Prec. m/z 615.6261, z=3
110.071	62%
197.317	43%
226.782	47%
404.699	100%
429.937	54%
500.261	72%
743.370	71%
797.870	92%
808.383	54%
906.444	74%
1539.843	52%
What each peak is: y4+ 500.261, y6+ +KD 743.370, y7+ +Y 906.444, b7+ 808.383, b7++ 404.699, imm. H 110.071
Potential peptides:
1. SRPGLC(cam)HMYKDSHTR, probability 0.90
Mods: carbamidomethylation on C6 | Calculated monoisotopic mass: 1843.8570 Da | Precursor mass error: -0.3 ppm | Matched intensity: 60% | Backbone bonds with an ion: 4 of 14 | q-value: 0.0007 | Source protein: Isoform 4 of Myelin basic protein (Mbp, P04370-4) | Position in protein: 74-88 | Measured neutral mass: 1843.856 Da | Order not fixed by the main ion series: S1-H7, K10-D11, S12-R15

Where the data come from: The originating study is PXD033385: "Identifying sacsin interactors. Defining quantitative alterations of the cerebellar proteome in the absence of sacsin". Organisms in this study: Homo sapiens and Mus musculus. Conditions of this sample: strain: C57BL/6; material: cerebellum; genotype: wild type; extract: whole tissue lysate (8 M urea); method: Orbitrap Exploris 480. The peptides come from proteins digested with trypsin. The spectra were recorded with HCD fragmentation.